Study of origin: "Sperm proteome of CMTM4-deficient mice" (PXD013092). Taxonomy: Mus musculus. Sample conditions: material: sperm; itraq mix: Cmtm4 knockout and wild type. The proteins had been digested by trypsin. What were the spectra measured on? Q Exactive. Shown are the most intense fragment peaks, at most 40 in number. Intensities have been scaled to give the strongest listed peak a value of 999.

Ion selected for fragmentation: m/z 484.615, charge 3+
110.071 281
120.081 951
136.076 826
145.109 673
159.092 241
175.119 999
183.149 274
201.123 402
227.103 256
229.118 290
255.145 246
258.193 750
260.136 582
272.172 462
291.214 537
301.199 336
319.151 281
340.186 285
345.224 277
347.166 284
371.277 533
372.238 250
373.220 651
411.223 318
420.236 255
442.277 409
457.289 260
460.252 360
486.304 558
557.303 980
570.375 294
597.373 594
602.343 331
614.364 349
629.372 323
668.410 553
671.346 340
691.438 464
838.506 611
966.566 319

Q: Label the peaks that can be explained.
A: 145.109 [intact tag]; 175.119 [y1]; 258.193 [b1]; 340.186 [PEL internal]; 347.166 [y3]; 411.223 [PELA internal]; 460.252 [y4]; 557.303 [y5]; 597.373 [b4]; 668.410 [b5]; 671.346 [y6]

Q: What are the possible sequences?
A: [iTRAQ4plex]-IPELAINPLGDR (firm, 99%)

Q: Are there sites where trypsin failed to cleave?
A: Zero.